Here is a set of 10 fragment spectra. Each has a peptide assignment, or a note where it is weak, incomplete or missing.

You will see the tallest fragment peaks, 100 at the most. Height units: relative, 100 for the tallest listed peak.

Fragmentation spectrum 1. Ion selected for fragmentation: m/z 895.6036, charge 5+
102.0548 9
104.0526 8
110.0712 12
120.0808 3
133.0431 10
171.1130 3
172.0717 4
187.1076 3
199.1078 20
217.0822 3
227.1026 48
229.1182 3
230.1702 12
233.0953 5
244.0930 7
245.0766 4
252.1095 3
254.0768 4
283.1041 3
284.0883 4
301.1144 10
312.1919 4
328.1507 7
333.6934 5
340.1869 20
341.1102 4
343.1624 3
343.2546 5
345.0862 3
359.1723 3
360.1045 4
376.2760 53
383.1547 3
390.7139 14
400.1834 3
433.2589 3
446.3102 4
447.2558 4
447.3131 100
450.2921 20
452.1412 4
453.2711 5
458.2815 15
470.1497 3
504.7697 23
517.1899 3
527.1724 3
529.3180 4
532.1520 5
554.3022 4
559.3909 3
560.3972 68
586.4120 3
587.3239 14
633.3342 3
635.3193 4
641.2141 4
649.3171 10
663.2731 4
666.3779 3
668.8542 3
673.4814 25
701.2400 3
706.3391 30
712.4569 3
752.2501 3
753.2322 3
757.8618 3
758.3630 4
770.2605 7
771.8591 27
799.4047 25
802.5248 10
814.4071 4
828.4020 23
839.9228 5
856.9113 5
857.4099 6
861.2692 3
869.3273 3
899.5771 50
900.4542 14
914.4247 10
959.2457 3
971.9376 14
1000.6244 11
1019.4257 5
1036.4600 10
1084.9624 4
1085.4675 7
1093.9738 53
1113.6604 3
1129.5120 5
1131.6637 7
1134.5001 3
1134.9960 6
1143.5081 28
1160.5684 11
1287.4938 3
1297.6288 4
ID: (+229.16)-IDEPDTPYHNMIGDDEDVC(+57.02)SDS(+79.97)EGNEVMTPEILAK(+229.16)
Estimated probability: 0.50
Competing matches: (+229.16)-IDEPDTPYHNMIGDDEDVC(+57.02)S(+79.97)DSEGNEVMTPEILAK(+229.16) (0.45)
Same sequence; the site is what is uncertain.
Precursor neutral mass: 4472.982 Da
Peaks accounted for for the leading candidate:
447.3131,y2
560.3972,y3
376.2760,y1
1093.9738,b17(2+)
899.5771,y6
227.1026,internal-EP
706.3391,b10(2+)
1143.5081,b18(2+)
771.8591,b11(2+)
673.4814,y4
799.4047,b5
828.4020,b12(2+)
340.1869,internal-PEI
450.2921,y6(2+)
199.1078,internal-TP
458.2815,b2
900.4542,b6
971.9376,b15(2+)
587.3239,b3
230.1702,whole tag
110.0712,H immonium
1160.5684,b8
1000.6244,y7
1036.4600,b16(2+)
802.5248,y5
133.0431,C(cam) immonium
301.1144,internal-EGN
649.3171,b9(2+)
914.4247,b14(2+)
102.0548,E immonium
104.0526,M immonium
244.0930,internal-NE
328.1507,internal-TPE
1085.4675,b17-NH3(2+)
1131.6637,y8
857.4099,b13(2+) iso1
1134.9960,b18-NH3(2+)
856.9113,b13(2+)
233.0953,internal-MT
343.2546,b1
453.2711,internal-PEIL
1084.9624,b17-H2O(2+)
1297.6288,b9
245.0766,internal-DE
172.0717,internal-GN
360.1045,internal-DDE
1134.5001,b18-H2O(2+)
283.1041,internal-EGN-H2O
1113.6604,y8-H2O
400.1834,internal-GNEV
343.1624,internal-NEV
229.1182,internal-EV
171.1130,internal-IG
217.0822,internal-DT
252.1095,internal-HN
359.1723,internal-NMI

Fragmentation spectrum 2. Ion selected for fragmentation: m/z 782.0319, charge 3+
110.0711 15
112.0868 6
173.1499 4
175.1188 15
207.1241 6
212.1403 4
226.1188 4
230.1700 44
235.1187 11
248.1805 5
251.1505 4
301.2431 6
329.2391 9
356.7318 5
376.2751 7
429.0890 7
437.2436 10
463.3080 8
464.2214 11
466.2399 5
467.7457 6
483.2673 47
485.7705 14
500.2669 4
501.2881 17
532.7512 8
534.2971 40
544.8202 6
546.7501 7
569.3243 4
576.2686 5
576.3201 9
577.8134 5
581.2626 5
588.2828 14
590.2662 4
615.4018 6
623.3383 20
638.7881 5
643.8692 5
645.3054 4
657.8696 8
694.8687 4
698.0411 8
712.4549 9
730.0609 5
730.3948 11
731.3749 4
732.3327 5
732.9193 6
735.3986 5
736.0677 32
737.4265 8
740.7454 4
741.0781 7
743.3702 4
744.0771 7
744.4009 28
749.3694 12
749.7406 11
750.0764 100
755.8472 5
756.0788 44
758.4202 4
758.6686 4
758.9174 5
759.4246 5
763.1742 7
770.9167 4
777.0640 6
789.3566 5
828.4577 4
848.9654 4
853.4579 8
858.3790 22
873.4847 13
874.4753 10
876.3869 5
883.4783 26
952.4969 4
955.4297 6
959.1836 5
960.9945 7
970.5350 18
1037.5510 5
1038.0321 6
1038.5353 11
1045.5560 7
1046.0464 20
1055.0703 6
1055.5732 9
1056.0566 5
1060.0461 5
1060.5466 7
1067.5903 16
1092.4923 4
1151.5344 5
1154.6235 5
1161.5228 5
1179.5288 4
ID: (+229.16)-GGEDGSGS(+79.97)PHSPPHLC(+57.02)SK(+229.16)
Estimated probability: 0.99
Competing matches: none found
Mods: a TMT 6/10/11-plex tag on the N-terminus, phosphorylation on S8, carbamidomethylation on C16 and a TMT 6/10/11-plex tag on K18
Backbone bonds with an ion: 12 of 17
Precursor neutral mass: 2343.074 Da
Residues whose order the peaks leave open: G1-D4, P9-H10, H14-L15
Peaks accounted for:
230.1700,whole tag
534.2971,y7(2+)
858.3790,b8-H3PO4
623.3383,y3
970.5350,y6
1067.5903,y7
110.0711,H immonium
588.2828,b4
485.7705,y6(2+)
873.4847,y5
749.3694,parent-H3PO4(3+)
437.2436,y5(2+)
463.3080,y2
546.7501,b10-H3PO4(2+)
376.2751,y1
955.4297,b9-H3PO4
732.3327,b6
789.3566,b7
577.8134,y8(2+)
1154.6235,y8
638.7881,b12-H3PO4(2+)
755.8472,b14-H3PO4(2+)
694.8687,y10(2+)
590.2662,b11-H3PO4(2+)
1179.5288,b11-H3PO4
1092.4923,b10-H3PO4
645.3054,b5

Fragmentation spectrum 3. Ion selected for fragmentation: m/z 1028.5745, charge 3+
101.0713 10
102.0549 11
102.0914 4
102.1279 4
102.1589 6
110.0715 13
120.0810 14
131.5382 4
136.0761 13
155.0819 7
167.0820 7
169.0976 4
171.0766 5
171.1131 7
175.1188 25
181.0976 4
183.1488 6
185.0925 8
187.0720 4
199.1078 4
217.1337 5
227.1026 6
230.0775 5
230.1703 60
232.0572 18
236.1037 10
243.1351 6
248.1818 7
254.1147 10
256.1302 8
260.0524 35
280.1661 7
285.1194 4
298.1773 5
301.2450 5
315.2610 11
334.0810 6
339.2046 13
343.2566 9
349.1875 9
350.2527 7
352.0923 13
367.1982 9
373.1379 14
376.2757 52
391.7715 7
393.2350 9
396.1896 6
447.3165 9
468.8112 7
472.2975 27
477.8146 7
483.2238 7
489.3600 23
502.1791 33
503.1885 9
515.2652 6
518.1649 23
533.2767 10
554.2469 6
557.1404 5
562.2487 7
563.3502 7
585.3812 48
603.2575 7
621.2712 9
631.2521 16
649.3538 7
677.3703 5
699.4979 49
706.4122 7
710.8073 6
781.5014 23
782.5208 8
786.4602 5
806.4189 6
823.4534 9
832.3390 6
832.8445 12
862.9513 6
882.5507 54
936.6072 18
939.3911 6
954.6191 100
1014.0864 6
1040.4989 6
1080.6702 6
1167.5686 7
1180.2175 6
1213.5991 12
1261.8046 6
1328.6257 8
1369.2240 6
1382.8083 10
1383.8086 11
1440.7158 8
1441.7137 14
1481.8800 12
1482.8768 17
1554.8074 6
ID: (+229.16)-IEIPVTPTSQSVPSS(+79.97)PSIPGTPILK(+229.16)
Estimated probability: 0.35
Competing matches: (+229.16)-IEIPVTPTS(+79.97)QSVPSSPSIPGTPILK(+229.16) (0.15); (+229.16)-IEIPVTPTSQSVPSSPS(+79.97)IPGTPILK(+229.16) (0.15); (+229.16)-IEIPVTPTSQS(+79.97)VPSSPSIPGTPILK(+229.16) (0.10)
Same sequence; the site is what is uncertain.
Precursor neutral mass: 3082.702 Da
Peaks accounted for for the leading candidate:
954.6191,y7
230.1703,whole tag
882.5507,b6
376.2757,y1
699.4979,y4
585.3812,b3
472.2975,b2
781.5014,b5
489.3600,y2
936.6072,y7-H2O
352.0923,internal-PSS(+79.97)
315.2610,a1
102.0549,E immonium
101.0713,Q immonium
343.2566,b1
256.1302,internal-PGT
391.7715,y5-H2O(2+)
350.2527,y4(2+)
468.8112,y7-H2O(2+)
477.8146,y7(2+)
280.1661,internal-PVT-H2O
334.0810,internal-PSS(+79.97)-H2O
298.1773,internal-PVT

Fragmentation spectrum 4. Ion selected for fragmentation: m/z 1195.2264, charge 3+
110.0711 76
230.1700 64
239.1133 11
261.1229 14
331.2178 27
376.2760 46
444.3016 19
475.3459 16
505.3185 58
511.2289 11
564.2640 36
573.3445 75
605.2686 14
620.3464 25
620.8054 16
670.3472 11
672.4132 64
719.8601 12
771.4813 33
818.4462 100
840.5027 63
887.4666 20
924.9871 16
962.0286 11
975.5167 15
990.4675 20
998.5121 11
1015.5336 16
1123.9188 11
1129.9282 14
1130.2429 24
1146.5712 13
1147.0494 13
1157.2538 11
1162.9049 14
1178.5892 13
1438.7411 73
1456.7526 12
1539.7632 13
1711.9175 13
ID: (+229.16)-TLEVVS(+79.97)PSQSVTGSAGHTPYYQS(+79.97)PTDEK(+229.16)
Estimated probability: 0.95
Competing matches: none found
Mods: a TMT 6/10/11-plex tag on the N-terminus, phosphorylation on S6, phosphorylation on S23 and a TMT 6/10/11-plex tag on K28
Backbone bonds with an ion: 9 of 27
Precursor neutral mass: 3582.657 Da
Residues whose order the peaks leave open: S6-S23, P24-T25
Peaks accounted for:
818.4462,y5
110.0711,H immonium
573.3445,b3
672.4132,b4
230.1700,whole tag
840.5027,b6-H3PO4
505.3185,y2
376.2760,y1
771.4813,b5
331.2178,b1
620.3464,y3
887.4666,y6-H3PO4
444.3016,b2
1015.5336,y7-H3PO4
924.9871,b17-H3PO4(2+)
975.5167,b18-H3PO4(2+)
261.1229,internal-PY
1711.9175,b16-H3PO4
1539.7632,y11-H3PO4
1178.5892,y8-H3PO4
719.8601,y10-H3PO4(2+)
239.1133,internal-HT

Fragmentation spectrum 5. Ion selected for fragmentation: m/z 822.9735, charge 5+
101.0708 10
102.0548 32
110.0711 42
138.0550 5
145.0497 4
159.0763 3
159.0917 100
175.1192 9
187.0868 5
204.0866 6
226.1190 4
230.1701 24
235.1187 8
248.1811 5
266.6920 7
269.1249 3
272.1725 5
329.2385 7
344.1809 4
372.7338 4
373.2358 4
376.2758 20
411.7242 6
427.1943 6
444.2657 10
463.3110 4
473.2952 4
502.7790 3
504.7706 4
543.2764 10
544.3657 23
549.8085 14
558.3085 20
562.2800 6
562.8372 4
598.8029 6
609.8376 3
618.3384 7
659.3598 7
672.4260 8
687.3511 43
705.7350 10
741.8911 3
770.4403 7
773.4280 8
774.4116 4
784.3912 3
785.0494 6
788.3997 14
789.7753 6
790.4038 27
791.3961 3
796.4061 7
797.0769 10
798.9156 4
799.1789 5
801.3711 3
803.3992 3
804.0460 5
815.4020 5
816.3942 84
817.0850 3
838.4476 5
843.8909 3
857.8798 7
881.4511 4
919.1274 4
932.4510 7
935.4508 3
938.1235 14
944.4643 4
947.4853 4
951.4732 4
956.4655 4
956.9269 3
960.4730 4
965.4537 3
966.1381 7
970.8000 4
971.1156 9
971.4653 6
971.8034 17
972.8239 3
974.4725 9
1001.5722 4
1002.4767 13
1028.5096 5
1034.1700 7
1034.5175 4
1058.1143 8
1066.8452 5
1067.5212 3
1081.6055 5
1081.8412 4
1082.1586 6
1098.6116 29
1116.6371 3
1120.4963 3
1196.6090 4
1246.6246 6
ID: (+229.16)-VDNEEWTGGGGHSREAVDDQES(+79.97)LHPSNQQVS(+79.97)K(+229.16)
Estimated probability: 0.35
Competing matches: (+229.16)-VDNEEWTGGGGHS(+79.97)REAVDDQESLHPSNQQVS(+79.97)K(+229.16) (0.35); (+229.16)-VDNEEWT(+79.97)GGGGHSREAVDDQESLHPSNQQVS(+79.97)K(+229.16) (0.20)
Same sequence; the site is what is uncertain.
Precursor neutral mass: 4109.831 Da
Peaks accounted for for the leading candidate:
159.0917,W immonium
816.3942,b5
687.3511,b4
110.0711,H immonium
102.0548,E immonium
1098.6116,y8-H3PO4
230.1701,whole tag
544.3657,y3-H3PO4
558.3085,b3
376.2758,y1
788.3997,a5
549.8085,y8-H3PO4(2+)
1002.4767,b6
543.2764,y2
444.2657,b2
101.0708,Q immonium
974.4725,a6
235.1187,internal-HP
672.4260,y4-H3PO4
618.3384,y9-H3PO4(2+)
329.2385,b1
659.3598,a4
427.1943,internal-PSNQ
598.8029,y8(2+)
159.0763,internal-TG

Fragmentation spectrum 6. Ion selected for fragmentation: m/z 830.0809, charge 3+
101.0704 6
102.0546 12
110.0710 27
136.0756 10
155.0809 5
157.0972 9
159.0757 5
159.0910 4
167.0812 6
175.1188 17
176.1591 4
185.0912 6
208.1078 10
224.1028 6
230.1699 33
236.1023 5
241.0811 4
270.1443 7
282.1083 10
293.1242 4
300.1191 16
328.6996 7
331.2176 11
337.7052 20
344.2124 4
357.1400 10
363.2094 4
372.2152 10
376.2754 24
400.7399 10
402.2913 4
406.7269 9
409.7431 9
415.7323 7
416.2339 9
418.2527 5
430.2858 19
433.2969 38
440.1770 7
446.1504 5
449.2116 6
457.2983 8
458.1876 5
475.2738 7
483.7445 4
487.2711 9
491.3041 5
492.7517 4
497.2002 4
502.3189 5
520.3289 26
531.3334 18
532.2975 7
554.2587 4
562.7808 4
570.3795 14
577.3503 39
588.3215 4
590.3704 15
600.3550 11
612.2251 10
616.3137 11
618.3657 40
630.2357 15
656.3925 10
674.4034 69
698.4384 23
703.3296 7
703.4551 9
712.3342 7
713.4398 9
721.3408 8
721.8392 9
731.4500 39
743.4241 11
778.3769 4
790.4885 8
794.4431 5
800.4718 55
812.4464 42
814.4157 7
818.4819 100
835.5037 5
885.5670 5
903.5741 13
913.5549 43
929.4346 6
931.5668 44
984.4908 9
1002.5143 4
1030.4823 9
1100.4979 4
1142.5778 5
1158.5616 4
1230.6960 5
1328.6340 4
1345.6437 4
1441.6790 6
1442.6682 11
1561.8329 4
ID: (+229.16)-TVTSLSLPSDGTGDSS(+79.97)PGSGK(+229.16)
Estimated probability: 0.95
Competing matches: none found
Mods: a TMT 6/10/11-plex tag on the N-terminus, phosphorylation on S16 and a TMT 6/10/11-plex tag on K21
Backbone bonds with an ion: 12 of 20
Precursor neutral mass: 2487.221 Da
Residues whose order the peaks leave open: P8-S16
Peaks accounted for:
818.4819,b6
674.4034,y5
800.4718,b6-H2O
931.5668,b7
913.5549,b7-H2O
618.3657,b4
731.4500,b5
577.3503,y4
433.2969,y2
230.1699,whole tag
520.3289,y3
376.2754,y1
337.7052,y5(2+)
430.2858,b2
531.3334,b3
300.1191,internal-PSD
590.3704,a4
903.5741,a7
331.2176,b1
743.4241,y6-H3PO4
600.3550,b4-H2O
357.1400,internal-PSDG
372.2152,y6-H3PO4(2+)
282.1083,internal-PSD-H2O
656.3925,y5-H2O
713.4398,b5-H2O
703.4551,a5
157.0972,internal-PS-CO
790.4885,a6
328.6996,y5-H2O(2+)
415.7323,y7-H3PO4(2+)
167.0812,internal-PS-H2O
185.0912,internal-PS
159.0757,internal-GT
155.0809,internal-PG
458.1876,internal-PSDGT
502.3189,y3-H2O
1002.5143,y9-H3PO4
402.2913,a2

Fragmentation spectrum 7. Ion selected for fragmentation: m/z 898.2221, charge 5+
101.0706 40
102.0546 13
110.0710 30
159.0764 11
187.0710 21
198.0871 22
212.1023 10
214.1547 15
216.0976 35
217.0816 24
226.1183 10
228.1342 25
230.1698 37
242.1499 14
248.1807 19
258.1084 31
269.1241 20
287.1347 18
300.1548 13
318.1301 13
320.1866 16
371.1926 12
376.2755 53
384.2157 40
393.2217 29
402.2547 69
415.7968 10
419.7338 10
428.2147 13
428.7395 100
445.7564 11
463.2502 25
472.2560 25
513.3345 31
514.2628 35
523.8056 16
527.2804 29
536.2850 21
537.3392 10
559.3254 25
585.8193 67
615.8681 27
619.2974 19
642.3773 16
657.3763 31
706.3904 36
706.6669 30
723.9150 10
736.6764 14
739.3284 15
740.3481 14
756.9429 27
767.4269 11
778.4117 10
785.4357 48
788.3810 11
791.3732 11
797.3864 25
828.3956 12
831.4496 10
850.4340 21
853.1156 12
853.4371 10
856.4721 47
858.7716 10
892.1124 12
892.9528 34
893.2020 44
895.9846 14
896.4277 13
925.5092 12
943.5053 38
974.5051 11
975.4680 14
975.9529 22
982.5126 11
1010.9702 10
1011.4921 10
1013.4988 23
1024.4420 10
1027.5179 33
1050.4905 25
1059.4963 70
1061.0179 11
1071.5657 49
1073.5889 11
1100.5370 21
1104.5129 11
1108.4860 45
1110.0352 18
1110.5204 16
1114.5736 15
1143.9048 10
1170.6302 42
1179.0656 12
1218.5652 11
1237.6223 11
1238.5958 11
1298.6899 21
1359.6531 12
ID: (+229.16)-TAPGTQASQVQLGEAAGSASETPAGTES(+79.97)PHSSASPC(+57.02)QEHK(+229.16)
Estimated probability: 0.80
Competing matches: (+229.16)-TAPGTQASQVQLGEAAGSASETPAGT(+79.97)ESPHSSASPC(+57.02)QEHK(+229.16) (0.05)
Same sequence; the site is what is uncertain.
Precursor neutral mass: 4486.074 Da
Peaks accounted for for the leading candidate:
1059.4963,y18-H3PO4(2+)
402.2547,b2
376.2755,y1
1071.5657,b9
785.4357,b6
856.4721,b7
1108.4860,y18(2+)
1170.6302,b10
101.0706,Q immonium
943.5053,b8
230.1698,whole tag
216.0976,internal-AGS
514.2628,y6(2+)
1027.5179,y6
513.3345,y2
657.3763,b5
258.1084,internal-GEA
110.0710,H immonium
797.3864,y12(2+)
198.0871,internal-AGS-H2O
1298.6899,b11
269.1241,internal-GTQ-H2O
287.1347,internal-GTQ
642.3773,y3
739.3284,y18(3+)
740.3481,y11-NH3(2+)
102.0546,E immonium
300.1548,internal-LGE
318.1301,internal-SET
428.2147,internal-QLGE
371.1926,internal-LGEA
1359.6531,y10
767.4269,b6-H2O
788.3810,y12-H2O(2+)
1024.4420,y16(2+)
1010.9702,y17-H3PO4(2+)
226.1183,internal-APG

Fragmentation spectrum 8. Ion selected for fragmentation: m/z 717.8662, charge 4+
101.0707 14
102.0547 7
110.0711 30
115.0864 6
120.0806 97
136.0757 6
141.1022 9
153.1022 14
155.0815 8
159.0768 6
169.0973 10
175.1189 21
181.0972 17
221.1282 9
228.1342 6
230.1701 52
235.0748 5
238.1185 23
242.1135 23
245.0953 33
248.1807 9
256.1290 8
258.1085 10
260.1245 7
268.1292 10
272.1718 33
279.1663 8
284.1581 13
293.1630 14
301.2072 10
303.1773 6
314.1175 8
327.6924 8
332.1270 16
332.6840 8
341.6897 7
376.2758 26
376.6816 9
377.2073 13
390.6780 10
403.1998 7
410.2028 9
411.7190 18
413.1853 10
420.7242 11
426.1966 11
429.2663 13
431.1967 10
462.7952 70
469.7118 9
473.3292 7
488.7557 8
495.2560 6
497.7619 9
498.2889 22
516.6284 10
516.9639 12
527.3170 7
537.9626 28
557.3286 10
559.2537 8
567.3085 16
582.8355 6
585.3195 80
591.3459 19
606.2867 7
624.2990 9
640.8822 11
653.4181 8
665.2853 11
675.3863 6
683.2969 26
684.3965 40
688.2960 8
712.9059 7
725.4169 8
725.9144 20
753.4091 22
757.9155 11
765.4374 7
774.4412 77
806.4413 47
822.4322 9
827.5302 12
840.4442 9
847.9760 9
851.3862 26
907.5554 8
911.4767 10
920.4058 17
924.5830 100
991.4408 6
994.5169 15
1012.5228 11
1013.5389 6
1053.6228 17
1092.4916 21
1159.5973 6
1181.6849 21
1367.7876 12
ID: (+229.16)-AQS(+79.97)SPASATFPM(+15.99)SVQEPPTK(+229.16)PR
Estimated probability: 0.80
Competing matches: (+229.16)-AQSS(+79.97)PASATFPM(+15.99)SVQEPPTK(+229.16)PR (0.15)
Same sequence; the site is what is uncertain.
Precursor neutral mass: 2867.436 Da
Peaks accounted for for the leading candidate:
924.5830,y6
120.0806,F immonium
585.3195,b4-H3PO4
774.4412,y12-CH4SO(2+)
462.7952,y6(2+)
230.1701,whole tag
806.4413,y12(2+)
684.3965,y10(2+)
245.0953,internal-PM(+15.99)
272.1718,y2
537.9626,y12(3+)
683.2969,b4
851.3862,b6
242.1135,internal-SAT-H2O
238.1185,internal-SPA-H2O
498.2889,b3-H3PO4
753.4091,b6-H3PO4
1181.6849,y8
1092.4916,b9-H2O
175.1189,y1
725.9144,y11-CH4SO(2+)
591.3459,y8(2+)
920.4058,b7-H2O
1053.6228,y7
332.1270,internal-PM(+15.99)S
101.0707,Q immonium
429.2663,b2
827.5302,y5
1367.7876,y10
757.9155,y11(2+)
665.2853,b4-H2O
1012.5228,b9-H3PO4
640.8822,y9(2+)
911.4767,b8-H3PO4
301.2072,b1
169.0973,internal-PA
258.1085,internal-QE
431.1967,internal-PM(+15.99)SV
840.4442,b7-H3PO4
141.1022,internal-PA-CO
907.5554,y6-NH3
256.1290,internal-SPA
314.1175,internal-PM(+15.99)S-H2O
653.4181,internal-PPTK(+229.16)
688.2960,internal-PM(+15.99)SVQE
559.2537,internal-PM(+15.99)SVQ
527.3170,y7(2+)
102.0547,E immonium
260.1245,internal-SAT
991.4408,b8-H2O
582.8355,y8-NH3(2+)
675.3863,y10-H2O(2+)
1159.5973,b10-H3PO4
159.0768,internal-AS
228.1342,internal-VQ
235.0748,internal-M(+15.99)S

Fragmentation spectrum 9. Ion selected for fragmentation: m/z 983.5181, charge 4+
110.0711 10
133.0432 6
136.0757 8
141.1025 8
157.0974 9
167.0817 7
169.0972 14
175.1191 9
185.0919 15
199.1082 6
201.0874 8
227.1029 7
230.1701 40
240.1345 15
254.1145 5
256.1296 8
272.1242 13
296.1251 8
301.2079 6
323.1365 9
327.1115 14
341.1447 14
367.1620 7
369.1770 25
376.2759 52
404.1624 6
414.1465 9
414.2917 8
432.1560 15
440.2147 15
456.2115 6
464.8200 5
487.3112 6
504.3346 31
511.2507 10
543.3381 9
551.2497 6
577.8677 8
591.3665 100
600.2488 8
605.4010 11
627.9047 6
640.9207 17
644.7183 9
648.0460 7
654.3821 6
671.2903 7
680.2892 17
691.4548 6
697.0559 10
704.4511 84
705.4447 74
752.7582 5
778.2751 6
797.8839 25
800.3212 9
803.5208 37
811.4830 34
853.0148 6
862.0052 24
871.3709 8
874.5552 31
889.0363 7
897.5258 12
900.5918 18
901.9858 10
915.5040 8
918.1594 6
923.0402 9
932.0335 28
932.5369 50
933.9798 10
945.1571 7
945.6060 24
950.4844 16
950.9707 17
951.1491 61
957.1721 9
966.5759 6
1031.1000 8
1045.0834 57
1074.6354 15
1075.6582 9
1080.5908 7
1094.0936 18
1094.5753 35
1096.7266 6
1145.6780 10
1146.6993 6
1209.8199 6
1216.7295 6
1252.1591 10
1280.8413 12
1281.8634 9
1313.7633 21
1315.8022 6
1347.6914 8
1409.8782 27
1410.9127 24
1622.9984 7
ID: (+229.16)-ALEK(+229.16)PVLAEPDTAS(+79.97)PEPSC(+57.02)SPAAEAAVLSQK(+229.16)
Estimated probability: 0.95
Competing matches: none found
Mods: a TMT 6/10/11-plex tag on the N-terminus, a TMT 6/10/11-plex tag on K4, phosphorylation on S14, carbamidomethylation on C19 and a TMT 6/10/11-plex tag on K31
Backbone bonds with an ion: 19 of 30
Precursor neutral mass: 3930.043 Da
Residues whose order the peaks leave open: P5-L7, P10-D11, S14-S20, P21-A22, E24-A25
Peaks accounted for:
591.3665,y3
704.4511,y4
705.4447,b9(2+)
1045.0834,b16-H3PO4(2+)
376.2759,y1
932.5369,b14-H3PO4(2+) iso1
230.1701,whole tag
803.5208,y5
811.4830,b11(2+)
504.3346,y2
874.5552,y6
932.0335,b14-H3PO4(2+)
1409.8782,b9
369.1770,internal-PAAE
862.0052,b12(2+)
1313.7633,y11
900.5918,b4
640.9207,b8(2+)
440.2147,internal-PAAEA
240.1345,internal-PAA
185.0919,internal-PS
1074.6354,y8
432.1560,internal-PSC(+57.02)S
169.0972,internal-PA
272.1242,internal-AAE
1280.8413,b8
897.5258,b13(2+)
605.4010,b7(2+)
511.2507,internal-PAAEAA
1145.6780,y9
543.3381,b3
157.0974,internal-PS-CO
600.2488,internal-PSC(+57.02)SPA
256.1296,internal-SPA
201.0874,internal-AE
414.2917,b2
141.1025,internal-PA-CO
167.0817,internal-PS-H2O
227.1029,internal-EP
133.0432,C(cam) immonium
487.3112,y2-NH3
301.2079,b1
199.1082,internal-EP-CO
254.1145,internal-AAE-H2O

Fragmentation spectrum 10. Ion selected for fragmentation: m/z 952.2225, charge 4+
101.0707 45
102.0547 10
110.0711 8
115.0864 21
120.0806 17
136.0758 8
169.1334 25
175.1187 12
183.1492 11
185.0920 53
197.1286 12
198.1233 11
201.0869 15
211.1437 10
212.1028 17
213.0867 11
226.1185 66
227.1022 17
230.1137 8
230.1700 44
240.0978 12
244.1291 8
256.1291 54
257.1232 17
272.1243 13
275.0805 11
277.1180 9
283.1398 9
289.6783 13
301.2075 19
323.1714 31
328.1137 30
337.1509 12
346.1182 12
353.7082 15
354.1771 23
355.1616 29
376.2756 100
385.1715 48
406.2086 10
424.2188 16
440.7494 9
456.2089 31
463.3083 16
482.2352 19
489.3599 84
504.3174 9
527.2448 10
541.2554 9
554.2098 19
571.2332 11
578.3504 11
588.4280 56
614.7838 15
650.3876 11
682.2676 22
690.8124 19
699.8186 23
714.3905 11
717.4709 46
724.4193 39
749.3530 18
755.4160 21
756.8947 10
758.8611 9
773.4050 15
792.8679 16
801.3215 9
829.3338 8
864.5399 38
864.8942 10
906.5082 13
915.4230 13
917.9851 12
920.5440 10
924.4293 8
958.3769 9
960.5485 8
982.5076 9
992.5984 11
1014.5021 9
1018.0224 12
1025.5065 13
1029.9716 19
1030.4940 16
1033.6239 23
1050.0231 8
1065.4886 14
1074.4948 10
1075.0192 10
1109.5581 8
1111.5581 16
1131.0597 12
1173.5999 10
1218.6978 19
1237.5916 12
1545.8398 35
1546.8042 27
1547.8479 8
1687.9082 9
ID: (+229.16)-RC(+57.02)SVTS(+79.97)VESTVSSGTQTAIPDDPEQFEVIK(+229.16)
Estimated probability: 0.40
Competing matches: (+229.16)-RC(+57.02)SVTSVESTVSS(+79.97)GTQTAIPDDPEQFEVIK(+229.16) (0.10); (+229.16)-RC(+57.02)S(+79.97)VTSVESTVSSGTQTAIPDDPEQFEVIK(+229.16) (0.10); (+229.16)-RC(+57.02)SVTSVESTVS(+79.97)SGTQTAIPDDPEQFEVIK(+229.16) (0.10)
Same sequence; the site is what is uncertain.
Precursor neutral mass: 3804.861 Da
Peaks accounted for for the leading candidate:
376.2756,y1
489.3599,y2
588.4280,y3
717.4709,y4
101.0707,Q immonium
230.1700,whole tag
864.5399,y5
328.1137,internal-PDD
355.1616,internal-PEQ
699.8186,b10-H2O(2+)
682.2676,internal-PDDPEQ
554.2098,internal-PDDPE
1218.6978,y8
1029.9716,b17-H2O(2+)
749.3530,b11-H2O(2+)
120.0806,F immonium
792.8679,b12-H2O(2+)
773.4050,y11(2+)
614.7838,b8(2+)
1065.4886,b18-H2O(2+)
915.4230,b15-H2O(2+)
1025.5065,b18-H3PO4(2+)
337.1509,internal-PEQ-H2O
992.5984,y6
714.3905,b4-H2O
864.8942,b14-H2O(2+)
1074.4948,b18(2+)
102.0547,E immonium
541.2554,b7-H2O(2+)
924.4293,b15(2+)

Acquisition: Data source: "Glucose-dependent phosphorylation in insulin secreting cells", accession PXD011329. The origin of the sample is Rattus norvegicus. Enzyme: trypsin. Tandem mass spectra were obtained on LTQ Orbitrap Elite.